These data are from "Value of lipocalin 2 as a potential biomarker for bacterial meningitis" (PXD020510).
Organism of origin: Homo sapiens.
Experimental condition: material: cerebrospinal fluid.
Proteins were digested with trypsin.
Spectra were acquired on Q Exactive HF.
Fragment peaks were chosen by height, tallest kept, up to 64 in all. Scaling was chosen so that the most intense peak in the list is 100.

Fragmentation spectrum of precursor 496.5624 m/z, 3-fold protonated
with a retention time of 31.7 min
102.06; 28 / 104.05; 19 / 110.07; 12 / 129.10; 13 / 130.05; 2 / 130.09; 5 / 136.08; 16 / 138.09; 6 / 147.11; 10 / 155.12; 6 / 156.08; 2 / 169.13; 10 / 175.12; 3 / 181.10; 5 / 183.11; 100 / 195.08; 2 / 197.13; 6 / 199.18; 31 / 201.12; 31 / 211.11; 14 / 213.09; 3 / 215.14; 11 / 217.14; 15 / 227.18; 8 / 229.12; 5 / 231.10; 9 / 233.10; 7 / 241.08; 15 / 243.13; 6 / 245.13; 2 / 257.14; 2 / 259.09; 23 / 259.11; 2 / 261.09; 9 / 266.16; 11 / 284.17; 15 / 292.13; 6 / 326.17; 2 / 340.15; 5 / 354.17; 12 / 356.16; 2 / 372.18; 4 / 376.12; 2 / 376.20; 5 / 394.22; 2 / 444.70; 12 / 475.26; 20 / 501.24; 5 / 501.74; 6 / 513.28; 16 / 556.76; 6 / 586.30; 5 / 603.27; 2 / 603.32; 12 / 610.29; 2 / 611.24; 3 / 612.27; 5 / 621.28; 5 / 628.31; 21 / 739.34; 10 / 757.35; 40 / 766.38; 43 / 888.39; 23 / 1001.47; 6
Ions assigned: 147.11 is y1 +K; 284.17 is y2 +H; 513.28 is y4 +TQ; 257.14 is y4^2; 628.31 is y5 +D; 757.35 is y6 +E; 888.39 is y7 +M; 444.70 is y7^2; 1001.47 is y8 +L; 501.24 is y8^2; 229.12 is b2 +EV; 129.10 is y1-H2O; 130.09 is y1-NH3; 266.16 is y2-H2O; 394.22 is y3-H2O; 610.29 is y5-H2O; 739.34 is y6-H2O; 556.76 is y9-H2O^2; 621.28 is y10-H2O^2; 211.11 is b2-H2O; 340.15 is b3-H2O; 102.06 is a1; 201.12 is a2; 354.17 is internal EEL-H2O; 372.18 is internal EEL; 376.12 is internal MED; 104.05 is immonium M; 110.07 is immonium H; 501.74 is y8^2+i
Best match: EVEELMEDTQHK
Confidence: secure
Theoretical neutral mass: 1486.6610 Da | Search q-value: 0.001 | Stretches of unproven order: E1-V2, T9-Q10